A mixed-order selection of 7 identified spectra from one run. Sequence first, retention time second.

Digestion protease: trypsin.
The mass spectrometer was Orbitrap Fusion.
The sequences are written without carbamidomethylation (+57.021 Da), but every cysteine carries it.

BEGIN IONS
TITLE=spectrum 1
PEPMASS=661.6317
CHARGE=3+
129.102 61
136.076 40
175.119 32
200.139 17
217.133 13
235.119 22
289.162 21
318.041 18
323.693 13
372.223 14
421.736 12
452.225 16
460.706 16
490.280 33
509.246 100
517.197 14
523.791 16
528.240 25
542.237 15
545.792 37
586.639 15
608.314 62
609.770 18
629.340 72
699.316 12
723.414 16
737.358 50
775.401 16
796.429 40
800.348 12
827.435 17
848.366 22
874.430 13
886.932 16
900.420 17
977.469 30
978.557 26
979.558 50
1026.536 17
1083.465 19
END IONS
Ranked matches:
1) SSLPHHM[Oxidation]GGYYEVGYGGR (95%)
Ions assigned: 136.076 -> imm(Y), 175.119 -> y1, 289.162 -> y3, 452.225 -> y4, 460.706 -> b9²⁺, 509.246 -> y5, 542.237 -> b10²⁺, 608.314 -> y6, 737.358 -> y7, 848.366 -> y15²⁺, 900.420 -> y8, 1083.465 -> b10
Recorded at 29.4 min

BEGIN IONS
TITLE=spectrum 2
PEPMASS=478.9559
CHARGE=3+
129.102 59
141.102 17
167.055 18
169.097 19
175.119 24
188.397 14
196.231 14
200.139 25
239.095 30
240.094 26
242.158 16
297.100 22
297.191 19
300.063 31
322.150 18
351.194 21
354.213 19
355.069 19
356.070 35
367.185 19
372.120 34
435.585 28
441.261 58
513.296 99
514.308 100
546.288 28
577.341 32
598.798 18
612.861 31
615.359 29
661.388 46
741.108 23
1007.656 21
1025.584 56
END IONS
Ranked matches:
1) IPAKPANKTPNKR (99%)
Ions assigned: 175.119 -> y1, 297.191 -> internal PAK, 441.261 -> y12³⁺, 513.296 -> y9²⁺, 514.308 -> y4, 577.341 -> y10²⁺, 612.861 -> y11²⁺, 615.359 -> y5, 661.388 -> y12²⁺, 1025.584 -> y9
Recorded at 20.5 min

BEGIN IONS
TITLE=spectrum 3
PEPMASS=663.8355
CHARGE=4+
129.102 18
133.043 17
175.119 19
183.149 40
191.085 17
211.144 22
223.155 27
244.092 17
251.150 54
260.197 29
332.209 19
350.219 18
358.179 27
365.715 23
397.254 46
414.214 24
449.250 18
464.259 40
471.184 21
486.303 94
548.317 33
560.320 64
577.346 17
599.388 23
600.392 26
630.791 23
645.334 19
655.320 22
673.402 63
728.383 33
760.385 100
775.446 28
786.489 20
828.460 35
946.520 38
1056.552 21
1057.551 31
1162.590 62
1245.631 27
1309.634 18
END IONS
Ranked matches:
1) TPHLVNLNEDPLM[Oxidation]SECLLYHIK (99%)
Ions assigned: 129.102 -> y1-H2O, 133.043 -> imm(C(cam)), 183.149 -> internal PL-CO, 211.144 -> internal PL, 223.155 -> internal HL-CO, 244.092 -> internal NE, 251.150 -> internal HL, 260.197 -> y2, 350.219 -> internal HLV, 358.179 -> internal PLM[Oxidation], 397.254 -> y3, 414.214 -> internal LYH, 449.250 -> b4, 464.259 -> internal HLVN, 548.317 -> b5, 560.320 -> y4, 645.334 -> b6-NH3, 655.320 -> y10²⁺, 673.402 -> y5, 728.383 -> y12-CH4SO²⁺, 760.385 -> y12²⁺, 775.446 -> b7, 786.489 -> y6, 946.520 -> y7, 1057.551 -> y8-H2O, 1162.590 -> y9, 1245.631 -> y10-CH4SO, 1309.634 -> y10
Recorded at 39.5 min

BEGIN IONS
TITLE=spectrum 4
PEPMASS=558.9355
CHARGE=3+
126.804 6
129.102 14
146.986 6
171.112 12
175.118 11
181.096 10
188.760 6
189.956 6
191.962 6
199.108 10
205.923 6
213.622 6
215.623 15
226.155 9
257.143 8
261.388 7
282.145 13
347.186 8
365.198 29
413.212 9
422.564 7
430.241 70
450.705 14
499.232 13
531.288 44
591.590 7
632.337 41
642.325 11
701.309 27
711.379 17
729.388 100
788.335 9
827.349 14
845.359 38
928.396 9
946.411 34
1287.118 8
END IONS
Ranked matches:
1) KPSDASDSGTPTTPASR (99%)
Ions assigned: 171.112 -> internal TP-CO, 175.118 -> y1, 181.096 -> internal TP-H2O, 199.108 -> internal TP, 215.623 -> y4²⁺, 226.155 -> b2, 257.143 -> y5-H2O²⁺, 365.198 -> y7²⁺, 413.212 -> y4-NH3, 430.241 -> y4, 531.288 -> y5, 632.337 -> y6, 701.309 -> b7, 711.379 -> y7-H2O, 729.388 -> y7, 788.335 -> b8, 827.349 -> b9-H2O, 845.359 -> b9, 928.396 -> b10-H2O, 946.411 -> b10
Recorded at 22.9 min

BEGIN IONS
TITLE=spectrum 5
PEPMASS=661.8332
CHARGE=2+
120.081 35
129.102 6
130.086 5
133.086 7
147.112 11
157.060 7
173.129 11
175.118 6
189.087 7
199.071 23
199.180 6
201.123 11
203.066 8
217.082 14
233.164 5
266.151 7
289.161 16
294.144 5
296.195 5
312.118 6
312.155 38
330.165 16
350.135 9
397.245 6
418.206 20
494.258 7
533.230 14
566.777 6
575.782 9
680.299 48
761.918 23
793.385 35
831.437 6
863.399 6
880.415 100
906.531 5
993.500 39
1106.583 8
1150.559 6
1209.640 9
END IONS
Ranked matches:
1) ESLLSLFDENR (99%)
Ions assigned: 120.081 -> imm(F), 173.129 -> internal SL-CO, 175.118 -> y1, 189.087 -> a2, 199.071 -> b2-H2O, 201.123 -> internal SL, 217.082 -> b2, 289.161 -> y2, 312.155 -> b3-H2O, 330.165 -> b3, 418.206 -> y3, 533.230 -> y4, 680.299 -> y5, 793.385 -> y6, 880.415 -> y7, 993.500 -> y8, 1106.583 -> y9
Recorded at 42.3 min

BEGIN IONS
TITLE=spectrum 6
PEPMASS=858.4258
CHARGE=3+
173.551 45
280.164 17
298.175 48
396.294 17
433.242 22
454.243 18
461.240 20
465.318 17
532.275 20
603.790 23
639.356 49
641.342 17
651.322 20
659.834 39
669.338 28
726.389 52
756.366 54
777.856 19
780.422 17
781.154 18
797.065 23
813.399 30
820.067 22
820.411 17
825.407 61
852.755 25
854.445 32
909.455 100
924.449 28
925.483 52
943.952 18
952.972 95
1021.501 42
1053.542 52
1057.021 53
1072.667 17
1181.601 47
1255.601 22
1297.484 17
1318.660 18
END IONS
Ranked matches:
1) SPLYAHSPAPYAHQQAQSPAPQAR (99%)
Ions assigned: 280.164 -> b3-H2O, 298.175 -> b3, 433.242 -> a4, 454.243 -> y4-NH3, 461.240 -> b4, 532.275 -> b5, 639.356 -> y6, 641.342 -> a6, 651.322 -> b6-H2O, 659.834 -> y12²⁺, 669.338 -> b6, 726.389 -> y7, 756.366 -> b7, 797.065 -> y22³⁺, 825.407 -> y15²⁺, 852.755 -> prec-NH3³⁺, 854.445 -> y8, 909.455 -> y17²⁺, 924.449 -> b9, 925.483 -> y9, 952.972 -> y18²⁺, 1021.501 -> b10, 1053.542 -> y10, 1057.021 -> y20²⁺, 1181.601 -> y11, 1255.601 -> b12, 1318.660 -> y12
Recorded at 27.6 min

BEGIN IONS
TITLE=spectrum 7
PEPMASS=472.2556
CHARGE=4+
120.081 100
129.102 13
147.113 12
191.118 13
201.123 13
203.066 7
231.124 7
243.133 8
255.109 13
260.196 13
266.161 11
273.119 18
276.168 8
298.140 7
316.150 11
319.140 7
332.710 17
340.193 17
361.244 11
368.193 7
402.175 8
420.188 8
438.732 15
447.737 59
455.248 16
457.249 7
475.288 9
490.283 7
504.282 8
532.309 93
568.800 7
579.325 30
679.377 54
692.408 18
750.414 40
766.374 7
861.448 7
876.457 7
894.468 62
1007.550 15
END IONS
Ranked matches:
1) KHEALLSDLEAFGNTIK (99%)
Ions assigned: 120.081 -> imm(F), 129.102 -> y1-H2O, 147.113 -> y1, 201.123 -> internal LS, 203.066 -> internal SD, 243.133 -> internal LE, 255.109 -> internal GNT-H2O, 260.196 -> y2, 266.161 -> b2, 273.119 -> internal GNT, 298.140 -> internal LSD-H2O, 316.150 -> internal LSD, 319.140 -> internal FGN, 340.193 -> y6²⁺, 361.244 -> y3, 420.188 -> internal FGNT, 438.732 -> b8-H2O²⁺, 447.737 -> b8²⁺, 475.288 -> y4, 504.282 -> b9²⁺, 532.309 -> y5, 568.800 -> b10²⁺, 579.325 -> b5, 679.377 -> y6, 692.408 -> b6, 750.414 -> y7, 861.448 -> y8-H2O, 876.457 -> b8-H2O, 894.468 -> b8, 1007.550 -> b9
Recorded at 39.8 min